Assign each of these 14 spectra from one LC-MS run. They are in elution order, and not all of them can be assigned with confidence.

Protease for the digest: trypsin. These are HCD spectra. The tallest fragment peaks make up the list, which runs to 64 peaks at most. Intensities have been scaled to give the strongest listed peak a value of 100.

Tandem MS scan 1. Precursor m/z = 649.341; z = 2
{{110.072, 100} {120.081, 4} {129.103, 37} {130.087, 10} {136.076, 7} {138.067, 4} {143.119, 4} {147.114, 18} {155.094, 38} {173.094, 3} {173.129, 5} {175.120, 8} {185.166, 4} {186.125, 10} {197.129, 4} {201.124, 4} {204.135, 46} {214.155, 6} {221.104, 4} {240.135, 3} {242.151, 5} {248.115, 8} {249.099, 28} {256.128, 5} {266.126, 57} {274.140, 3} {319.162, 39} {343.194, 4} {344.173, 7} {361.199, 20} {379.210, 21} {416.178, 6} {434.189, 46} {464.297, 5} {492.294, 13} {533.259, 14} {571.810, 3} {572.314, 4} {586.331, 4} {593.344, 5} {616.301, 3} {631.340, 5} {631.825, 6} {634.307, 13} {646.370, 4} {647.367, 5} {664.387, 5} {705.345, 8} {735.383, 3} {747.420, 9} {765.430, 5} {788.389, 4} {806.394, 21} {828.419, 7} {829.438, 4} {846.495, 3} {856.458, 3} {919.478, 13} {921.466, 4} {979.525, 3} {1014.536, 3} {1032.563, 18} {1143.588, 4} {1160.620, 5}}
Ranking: {"HQLITATVN[+0.9840]DGK": 0.99}
Mods: deamidation on N9
Formula: C55H92N16O20
Bonds covered: 11 of 11
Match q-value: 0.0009
Precursor neutral mass: 1296.667 Da
Residues whose order the peaks leave open: none
Annotation:
110.072,immonium H
129.103,y1-H2O
130.087,y1-NH3
147.114,y1
173.094,internal-TA
173.129,internal-TV-CO
186.125,y2-H2O
201.124,internal-TV
204.135,y2
214.155,internal-QL-CO
242.151,internal-QL
248.115,b2-H2O
249.099,b2-NH3
256.128,internal-TAT-H2O
266.126,b2
274.140,internal-TAT
319.162,y3
344.173,y7-H2O++
361.199,b3-H2O
379.210,b3
416.178,y4-H2O
434.189,y4
464.297,a4
492.294,b4
533.259,y5
571.810,y11-H2O++
572.314,y11-H2O++ M+1
593.344,b5
616.301,y6-H2O
634.307,y6
646.370,b6-H2O
664.387,b6
705.345,y7
747.420,b7-H2O
765.430,b7
788.389,y8-H2O
806.394,y8
846.495,b8-H2O
919.478,y9
979.525,b9
1032.563,y10
1143.588,y11-NH3
1160.620,y11

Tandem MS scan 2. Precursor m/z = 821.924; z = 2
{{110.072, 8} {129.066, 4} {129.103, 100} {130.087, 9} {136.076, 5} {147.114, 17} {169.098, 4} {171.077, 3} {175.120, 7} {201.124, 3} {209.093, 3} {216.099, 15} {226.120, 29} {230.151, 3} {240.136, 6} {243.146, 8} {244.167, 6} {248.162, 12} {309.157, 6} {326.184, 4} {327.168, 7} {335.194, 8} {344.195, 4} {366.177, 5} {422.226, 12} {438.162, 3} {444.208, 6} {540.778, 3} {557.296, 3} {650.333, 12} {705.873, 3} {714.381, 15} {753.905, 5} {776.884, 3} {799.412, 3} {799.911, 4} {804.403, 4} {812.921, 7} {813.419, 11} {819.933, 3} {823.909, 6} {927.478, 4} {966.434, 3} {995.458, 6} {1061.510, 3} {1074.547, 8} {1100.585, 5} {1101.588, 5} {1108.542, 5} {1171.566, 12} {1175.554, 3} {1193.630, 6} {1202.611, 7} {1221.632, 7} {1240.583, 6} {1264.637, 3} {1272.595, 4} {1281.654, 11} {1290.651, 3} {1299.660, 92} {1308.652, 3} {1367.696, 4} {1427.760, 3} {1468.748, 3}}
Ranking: {"TNKPQFQEIISSTK with a sodium ion in place of a proton (+21.982 Da); the site is not settled": 0.90}
Precursor neutral mass: 1641.833 Da
Annotation:
129.103,y1-H2O
130.087,y1-NH3
147.114,y1
201.124,internal-IS
216.099,b2
226.120,internal-PQ
230.151,y2-H2O
243.146,internal-NK
248.162,y2
326.184,b3-H2O
327.168,b3-NH3
335.194,y3
344.195,b3
422.226,y4
650.333,y11++
705.873,y12-NH3++
714.381,y12++
799.412,y7
812.921,prec-H2O++
813.419,prec-NH3++
927.478,y8
995.458,b8
1074.547,y9
1108.542,b9
1193.630,a10
1202.611,y10
1221.632,b10
1281.654,y11-H2O
1290.651,b11-H2O
1299.660,y11
1308.652,b11
1427.760,y12

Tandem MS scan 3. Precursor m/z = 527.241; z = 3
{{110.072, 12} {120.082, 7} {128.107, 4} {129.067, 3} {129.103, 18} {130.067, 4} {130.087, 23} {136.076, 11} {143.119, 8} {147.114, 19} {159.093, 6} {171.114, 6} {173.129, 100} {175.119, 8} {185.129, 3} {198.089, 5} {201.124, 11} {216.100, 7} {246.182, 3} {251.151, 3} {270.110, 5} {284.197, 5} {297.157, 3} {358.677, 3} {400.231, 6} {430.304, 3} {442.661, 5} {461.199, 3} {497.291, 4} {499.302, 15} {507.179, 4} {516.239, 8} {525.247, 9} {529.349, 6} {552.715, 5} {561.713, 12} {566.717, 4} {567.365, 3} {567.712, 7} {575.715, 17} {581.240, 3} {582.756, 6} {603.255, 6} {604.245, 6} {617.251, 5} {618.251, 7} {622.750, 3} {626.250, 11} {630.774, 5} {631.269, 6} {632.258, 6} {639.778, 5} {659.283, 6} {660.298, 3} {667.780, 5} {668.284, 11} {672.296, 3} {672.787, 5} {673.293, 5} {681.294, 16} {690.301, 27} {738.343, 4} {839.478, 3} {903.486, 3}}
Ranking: {"SLTNDWEEHLAVK with a calcium ion in place of two protons (+37.947 Da); the site is not settled": 0.90}
Precursor neutral mass: 1578.701 Da
Annotation:
110.072,immonium H
129.103,y1-H2O
130.087,y1-NH3
143.119,internal-AV-CO
147.114,y1
159.093,immonium W
171.114,internal-AV
173.129,a2
185.129,internal-LA
198.089,internal-TN-H2O
201.124,b2
216.100,internal-TN
246.182,y2
251.151,internal-HL
284.197,internal-LAV
430.304,y4
516.239,y8-H2O++
525.247,y8++
567.365,y5
575.715,b9++
582.756,y9++
630.774,y10-H2O++
631.269,y10-NH3++
632.258,b10++
639.778,y10++
667.780,b11++
681.294,y11-H2O++
690.301,y11++

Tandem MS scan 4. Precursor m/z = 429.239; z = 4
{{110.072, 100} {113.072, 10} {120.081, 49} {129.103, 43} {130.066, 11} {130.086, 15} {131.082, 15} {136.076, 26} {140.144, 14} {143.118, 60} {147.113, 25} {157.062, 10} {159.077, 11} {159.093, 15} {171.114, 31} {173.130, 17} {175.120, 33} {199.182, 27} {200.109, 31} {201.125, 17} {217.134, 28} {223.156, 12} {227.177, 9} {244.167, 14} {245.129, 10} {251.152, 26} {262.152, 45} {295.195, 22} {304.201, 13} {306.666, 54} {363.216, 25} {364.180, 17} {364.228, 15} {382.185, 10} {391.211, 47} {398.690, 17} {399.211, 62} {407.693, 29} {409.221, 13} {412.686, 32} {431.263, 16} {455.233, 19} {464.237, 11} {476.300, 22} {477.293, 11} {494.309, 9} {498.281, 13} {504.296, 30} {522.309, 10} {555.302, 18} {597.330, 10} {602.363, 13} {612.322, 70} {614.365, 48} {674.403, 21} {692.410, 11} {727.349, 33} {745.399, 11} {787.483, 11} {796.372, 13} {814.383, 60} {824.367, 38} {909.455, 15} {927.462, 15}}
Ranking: unidentified
Precursor neutral mass: 1712.927 Da

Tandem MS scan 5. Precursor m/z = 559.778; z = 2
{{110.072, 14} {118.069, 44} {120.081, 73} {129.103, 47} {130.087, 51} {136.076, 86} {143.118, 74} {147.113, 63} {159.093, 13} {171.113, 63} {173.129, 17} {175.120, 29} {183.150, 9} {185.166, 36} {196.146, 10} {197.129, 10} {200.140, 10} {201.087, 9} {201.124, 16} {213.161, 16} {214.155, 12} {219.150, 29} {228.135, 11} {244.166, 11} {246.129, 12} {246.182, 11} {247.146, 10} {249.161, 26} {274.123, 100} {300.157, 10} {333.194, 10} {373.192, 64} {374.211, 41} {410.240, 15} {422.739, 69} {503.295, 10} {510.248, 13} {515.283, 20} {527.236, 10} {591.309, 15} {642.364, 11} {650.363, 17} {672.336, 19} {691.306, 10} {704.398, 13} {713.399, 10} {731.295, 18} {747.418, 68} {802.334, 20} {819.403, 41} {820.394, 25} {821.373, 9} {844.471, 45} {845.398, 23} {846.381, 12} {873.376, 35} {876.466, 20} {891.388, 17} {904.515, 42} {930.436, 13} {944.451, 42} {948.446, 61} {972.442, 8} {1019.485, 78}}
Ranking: {"VAEFFDAAVK with a sodium ion in place of a proton (+21.982 Da) (unlocalised)": 0.90}
Precursor neutral mass: 1117.541 Da
Annotation:
120.081,immonium F
129.103,y1-H2O
130.087,y1-NH3
143.118,a2
147.113,y1
171.113,b2
246.182,y2
300.157,b3
510.248,y9++
672.336,y6
731.295,b6
802.334,b7
819.403,y7
873.376,b8
930.436,y8-H2O
944.451,a9
948.446,y8
972.442,b9
1019.485,y9

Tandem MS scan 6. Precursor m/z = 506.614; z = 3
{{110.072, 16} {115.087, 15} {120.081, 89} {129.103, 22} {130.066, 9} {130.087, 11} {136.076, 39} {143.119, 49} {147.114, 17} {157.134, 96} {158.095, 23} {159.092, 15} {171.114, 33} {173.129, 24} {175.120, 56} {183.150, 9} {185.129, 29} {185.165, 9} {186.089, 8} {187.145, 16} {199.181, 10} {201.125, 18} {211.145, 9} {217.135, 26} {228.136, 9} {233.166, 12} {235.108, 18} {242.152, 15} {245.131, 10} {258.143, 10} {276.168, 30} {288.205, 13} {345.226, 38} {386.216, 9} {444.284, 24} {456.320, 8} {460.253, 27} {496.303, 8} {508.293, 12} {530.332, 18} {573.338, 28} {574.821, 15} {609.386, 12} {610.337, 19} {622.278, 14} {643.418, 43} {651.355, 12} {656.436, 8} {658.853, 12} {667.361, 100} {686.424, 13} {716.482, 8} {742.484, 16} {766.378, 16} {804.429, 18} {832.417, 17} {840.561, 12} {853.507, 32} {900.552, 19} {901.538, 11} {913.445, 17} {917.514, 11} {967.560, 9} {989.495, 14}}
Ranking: {"AINATEPLLLDAVR plus a sodium ion in place of a proton (+21.982 Da), site not determined": 0.90}
Precursor neutral mass: 1516.820 Da
Annotation:
157.134,a2
158.095,y1-NH3
175.120,y1
185.129,b2
345.226,y3
460.253,y4
573.338,y5
574.821,y10++
610.337,y11++
622.278,b6
658.853,y12-NH3++
667.361,y12++
686.424,y6
804.429,a8
832.417,b8

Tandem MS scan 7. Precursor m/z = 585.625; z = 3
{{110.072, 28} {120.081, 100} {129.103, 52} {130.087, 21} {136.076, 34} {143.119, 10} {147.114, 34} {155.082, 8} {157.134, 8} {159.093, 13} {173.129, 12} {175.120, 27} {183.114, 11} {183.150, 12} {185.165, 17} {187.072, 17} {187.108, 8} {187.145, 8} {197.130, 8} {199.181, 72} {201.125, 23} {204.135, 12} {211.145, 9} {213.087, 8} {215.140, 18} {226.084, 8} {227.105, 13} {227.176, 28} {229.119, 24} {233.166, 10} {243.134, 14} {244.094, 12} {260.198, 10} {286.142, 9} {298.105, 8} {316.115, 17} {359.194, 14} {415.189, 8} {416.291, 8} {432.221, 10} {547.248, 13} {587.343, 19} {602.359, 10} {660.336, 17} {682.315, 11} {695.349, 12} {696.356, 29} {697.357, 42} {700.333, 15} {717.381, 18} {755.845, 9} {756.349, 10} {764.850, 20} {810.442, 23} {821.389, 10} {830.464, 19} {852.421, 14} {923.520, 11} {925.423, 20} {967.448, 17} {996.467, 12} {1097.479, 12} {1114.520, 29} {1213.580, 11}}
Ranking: no confident match
Precursor neutral mass: 1753.853 Da

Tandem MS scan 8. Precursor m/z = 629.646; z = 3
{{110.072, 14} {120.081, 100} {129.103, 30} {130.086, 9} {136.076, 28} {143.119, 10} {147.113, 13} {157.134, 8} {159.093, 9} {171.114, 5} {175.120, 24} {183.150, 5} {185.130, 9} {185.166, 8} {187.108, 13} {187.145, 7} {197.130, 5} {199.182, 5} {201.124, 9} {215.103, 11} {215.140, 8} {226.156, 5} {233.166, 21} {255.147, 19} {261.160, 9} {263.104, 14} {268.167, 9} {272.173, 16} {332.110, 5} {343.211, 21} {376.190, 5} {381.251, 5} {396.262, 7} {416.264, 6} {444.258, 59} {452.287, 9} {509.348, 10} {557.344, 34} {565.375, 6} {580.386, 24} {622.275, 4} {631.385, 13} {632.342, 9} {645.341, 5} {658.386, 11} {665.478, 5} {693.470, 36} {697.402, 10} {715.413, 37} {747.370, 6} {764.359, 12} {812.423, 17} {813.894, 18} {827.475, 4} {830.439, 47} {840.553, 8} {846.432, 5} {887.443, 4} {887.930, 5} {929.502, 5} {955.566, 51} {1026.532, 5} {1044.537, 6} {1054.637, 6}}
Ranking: {"LFVGNLPYDVDSEGLAR and a sodium ion in place of a proton (+21.982 Da), position not fixed by the fragments": 0.75}
Precursor neutral mass: 1885.916 Da
Annotation:
120.081,immonium F
136.076,immonium Y
175.120,y1
233.166,a2
261.160,b2
332.110,internal-DSE
416.264,y4
622.275,y11++
632.342,y6
747.370,y7
764.359,y14++
813.894,y15++
846.432,y8

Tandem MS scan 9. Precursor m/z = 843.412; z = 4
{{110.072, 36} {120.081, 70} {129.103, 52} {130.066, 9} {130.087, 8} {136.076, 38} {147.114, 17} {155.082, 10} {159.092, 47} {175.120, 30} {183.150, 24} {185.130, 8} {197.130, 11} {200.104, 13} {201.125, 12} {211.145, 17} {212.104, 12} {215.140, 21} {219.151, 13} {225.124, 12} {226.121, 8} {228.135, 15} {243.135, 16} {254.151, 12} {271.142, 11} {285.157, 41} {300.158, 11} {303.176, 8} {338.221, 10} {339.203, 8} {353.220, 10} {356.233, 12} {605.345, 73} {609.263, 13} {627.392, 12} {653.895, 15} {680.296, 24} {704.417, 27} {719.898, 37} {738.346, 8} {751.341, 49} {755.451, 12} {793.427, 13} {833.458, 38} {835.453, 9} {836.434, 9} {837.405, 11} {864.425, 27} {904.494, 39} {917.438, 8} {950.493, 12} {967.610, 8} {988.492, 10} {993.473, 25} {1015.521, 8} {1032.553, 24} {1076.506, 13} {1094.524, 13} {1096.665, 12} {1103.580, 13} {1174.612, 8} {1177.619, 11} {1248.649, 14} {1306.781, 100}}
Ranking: {"HNDELAALETWDN[+0.9840]GKPYLQAAQAEVPSFVR": 0.80, "HNDELAALETWDNGKPYLQ[+0.9840]AAQAEVPSFVR": 0.05}
Precursor neutral mass: 3369.619 Da
Annotation for the leading candidate:
110.072,immonium H
120.081,immonium F
136.076,immonium Y
159.092,immonium W
175.120,y1
185.130,internal-LA
197.130,internal-VP
200.104,internal-QA
215.140,internal-EL-CO
225.124,internal-EL-H2O
243.135,internal-EL
271.142,internal-QAA
300.158,internal-AEV
303.176,y5++
605.345,y5
609.263,b5
704.417,y6
751.341,b7
833.458,y7
836.434,a8
864.425,b8
904.494,y8
993.473,b9
1015.521,y9-NH3
1032.553,y9
1076.506,b10-H2O
1094.524,b10
1103.580,y10

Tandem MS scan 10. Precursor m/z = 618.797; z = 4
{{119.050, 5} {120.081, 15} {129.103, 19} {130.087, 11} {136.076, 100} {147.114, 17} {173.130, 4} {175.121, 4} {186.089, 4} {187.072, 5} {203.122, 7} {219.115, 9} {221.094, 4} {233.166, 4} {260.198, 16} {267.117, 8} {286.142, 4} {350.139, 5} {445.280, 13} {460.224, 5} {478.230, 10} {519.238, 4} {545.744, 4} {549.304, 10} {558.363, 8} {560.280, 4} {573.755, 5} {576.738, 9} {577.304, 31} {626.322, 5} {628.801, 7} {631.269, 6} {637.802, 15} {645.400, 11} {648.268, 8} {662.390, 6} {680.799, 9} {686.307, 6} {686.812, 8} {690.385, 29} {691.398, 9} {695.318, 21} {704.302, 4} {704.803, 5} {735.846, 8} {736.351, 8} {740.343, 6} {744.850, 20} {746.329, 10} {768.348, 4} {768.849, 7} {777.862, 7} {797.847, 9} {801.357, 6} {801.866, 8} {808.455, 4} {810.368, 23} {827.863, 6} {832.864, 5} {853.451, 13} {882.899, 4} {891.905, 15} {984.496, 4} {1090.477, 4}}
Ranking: {"KGYEVLYMVDAIDEYSIGQLK + a calcium ion in place of two protons (+37.947 Da) (site open)": 0.90}
Precursor neutral mass: 2471.159 Da
Annotation:
129.103,y1-H2O
130.087,y1-NH3
136.076,immonium Y
147.114,y1
186.089,internal-GQ
187.072,internal-DA
221.094,internal-GY
260.198,y2
286.142,internal-VDA
350.139,internal-GYE
445.280,y4
460.224,b4-H2O
478.230,b4
545.744,y9++
549.304,a5
558.363,y5
560.280,b5-NH3
577.304,b5
628.801,y11-H2O++
637.802,y11++
645.400,y6
662.390,a6
686.307,y12-H2O++
686.812,y12-NH3++
690.385,b6
695.318,y12++
735.846,y13-H2O++
736.351,y13-H2O++ M+1
744.850,y13++
801.357,y14-H2O++
801.866,y14-NH3++
808.455,y7
810.368,y14++
832.864,b14++
853.451,b7
882.899,y15-H2O++
891.905,y15++
984.496,b8
1090.477,y9

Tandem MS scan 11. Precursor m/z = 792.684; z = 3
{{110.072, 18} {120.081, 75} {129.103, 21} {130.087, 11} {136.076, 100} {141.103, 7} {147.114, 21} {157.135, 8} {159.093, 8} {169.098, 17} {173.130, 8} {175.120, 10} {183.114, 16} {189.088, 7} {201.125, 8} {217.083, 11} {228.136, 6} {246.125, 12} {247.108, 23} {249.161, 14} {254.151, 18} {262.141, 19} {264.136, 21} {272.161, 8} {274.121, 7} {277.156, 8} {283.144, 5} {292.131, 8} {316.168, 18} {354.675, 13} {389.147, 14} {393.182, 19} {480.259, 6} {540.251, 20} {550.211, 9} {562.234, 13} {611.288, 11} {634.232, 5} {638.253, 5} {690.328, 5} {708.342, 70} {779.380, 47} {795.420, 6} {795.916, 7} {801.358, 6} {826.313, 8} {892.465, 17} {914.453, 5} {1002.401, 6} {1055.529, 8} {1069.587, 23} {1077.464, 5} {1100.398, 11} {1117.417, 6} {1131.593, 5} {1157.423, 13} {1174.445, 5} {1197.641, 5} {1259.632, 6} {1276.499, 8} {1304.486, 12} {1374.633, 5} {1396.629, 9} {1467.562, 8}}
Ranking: {"QYNMDNTLDGFYIAPAFMDK, carrying a sodium ion in place of a proton (+21.982 Da) at an undetermined site": 0.90}
Precursor neutral mass: 2375.030 Da
Annotation:
120.081,immonium F
129.103,y1-H2O
130.087,y1-NH3
136.076,immonium Y
141.103,internal-AP-CO
147.114,y1
169.098,internal-AP
249.161,internal-YI-CO
262.141,y2
264.136,a2
274.121,b2-H2O
277.156,internal-YI
292.131,b2
316.168,internal-PAF
354.675,y6++
389.147,b3-NH3
393.182,y3
540.251,y4
562.234,internal-PAFMD
611.288,y5
690.328,y6-H2O
708.342,y6
779.380,y7
892.465,y8
1002.401,b8
1055.529,y9
1100.398,b9-NH3
1157.423,b10-NH3
1174.445,b10
1304.486,b11-NH3
1467.562,b12-NH3

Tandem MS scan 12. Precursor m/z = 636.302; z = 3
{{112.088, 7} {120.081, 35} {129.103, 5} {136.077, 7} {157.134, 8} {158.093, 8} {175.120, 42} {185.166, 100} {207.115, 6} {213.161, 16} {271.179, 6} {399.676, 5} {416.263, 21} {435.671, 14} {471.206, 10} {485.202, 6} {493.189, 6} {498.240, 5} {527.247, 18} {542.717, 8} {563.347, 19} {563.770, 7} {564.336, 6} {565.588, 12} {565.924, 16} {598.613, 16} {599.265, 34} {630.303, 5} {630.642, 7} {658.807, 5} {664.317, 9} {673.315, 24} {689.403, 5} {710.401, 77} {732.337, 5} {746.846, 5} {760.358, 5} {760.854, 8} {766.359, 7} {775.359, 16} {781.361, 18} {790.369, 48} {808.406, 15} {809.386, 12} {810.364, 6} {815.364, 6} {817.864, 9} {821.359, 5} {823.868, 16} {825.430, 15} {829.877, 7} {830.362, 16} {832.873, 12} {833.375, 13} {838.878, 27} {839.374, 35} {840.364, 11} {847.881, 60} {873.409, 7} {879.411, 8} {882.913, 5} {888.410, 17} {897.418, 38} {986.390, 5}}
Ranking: {"IVDSFPGQSIDFFGALR with a calcium ion in place of two protons (+37.947 Da); the site is not settled": 0.90}
Precursor neutral mass: 1905.884 Da
Annotation:
112.088,immonium R-NH3
120.081,immonium F
158.093,y1-NH3
175.120,y1
185.166,a2
213.161,b2
271.179,y2-NH3
416.263,y4
527.247,y14+++
565.588,y15+++
565.924,y15+++ M+1
598.613,y16+++
630.303,prec-H2O+++
630.642,prec-H2O+++ M+1
664.317,y12-H2O++
673.315,y12++
710.401,y6
746.846,y13++
781.361,y14-H2O++
790.369,y14++
838.878,y15-H2O++
839.374,y15-NH3++
847.881,y15++
888.410,y16-H2O++
897.418,y16++

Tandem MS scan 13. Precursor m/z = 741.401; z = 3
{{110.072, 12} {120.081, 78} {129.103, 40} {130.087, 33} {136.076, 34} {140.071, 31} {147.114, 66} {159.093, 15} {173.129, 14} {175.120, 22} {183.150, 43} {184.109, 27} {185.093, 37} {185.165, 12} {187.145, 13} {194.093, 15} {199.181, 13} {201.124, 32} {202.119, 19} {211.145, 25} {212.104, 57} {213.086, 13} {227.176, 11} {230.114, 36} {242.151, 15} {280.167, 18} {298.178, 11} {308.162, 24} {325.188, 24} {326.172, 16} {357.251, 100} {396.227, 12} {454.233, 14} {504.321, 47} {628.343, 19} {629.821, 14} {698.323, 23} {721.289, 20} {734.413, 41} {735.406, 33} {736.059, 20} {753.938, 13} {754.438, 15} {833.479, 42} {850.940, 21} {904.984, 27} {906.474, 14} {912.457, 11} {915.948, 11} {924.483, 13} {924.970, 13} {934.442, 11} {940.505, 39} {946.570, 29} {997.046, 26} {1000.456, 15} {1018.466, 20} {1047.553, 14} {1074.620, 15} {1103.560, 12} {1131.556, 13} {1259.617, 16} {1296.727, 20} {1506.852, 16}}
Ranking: unidentified
Precursor neutral mass: 2221.181 Da

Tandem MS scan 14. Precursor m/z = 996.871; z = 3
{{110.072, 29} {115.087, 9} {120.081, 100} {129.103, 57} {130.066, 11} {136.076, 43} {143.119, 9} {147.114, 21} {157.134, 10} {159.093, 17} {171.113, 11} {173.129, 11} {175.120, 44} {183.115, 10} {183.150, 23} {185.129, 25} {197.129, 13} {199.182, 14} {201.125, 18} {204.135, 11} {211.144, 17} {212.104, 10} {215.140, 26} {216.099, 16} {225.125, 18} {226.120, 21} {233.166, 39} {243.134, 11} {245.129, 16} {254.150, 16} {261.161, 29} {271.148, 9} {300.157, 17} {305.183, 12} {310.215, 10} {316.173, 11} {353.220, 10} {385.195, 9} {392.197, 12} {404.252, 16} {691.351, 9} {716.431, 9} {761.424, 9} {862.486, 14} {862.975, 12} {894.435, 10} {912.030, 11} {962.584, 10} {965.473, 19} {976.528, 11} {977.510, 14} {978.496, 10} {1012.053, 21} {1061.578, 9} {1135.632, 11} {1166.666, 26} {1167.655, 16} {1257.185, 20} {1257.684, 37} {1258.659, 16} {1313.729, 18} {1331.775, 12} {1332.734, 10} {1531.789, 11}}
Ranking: {"FLSQPFFVAEVFTGSPGKYVALAE[+14.0157]TIR": 0.35}
Precursor neutral mass: 2987.591 Da
Annotation:
120.081,immonium F
136.076,immonium Y
175.120,y1
233.166,a2
261.161,b2
300.157,internal-VAE
392.197,internal-PFF
691.351,internal-PFFVAE
716.431,y6
862.486,y16++
976.528,y18++
1012.053,y19++
1061.578,y20++
1257.185,y23++
1257.684,y23++ M+1
1331.775,y12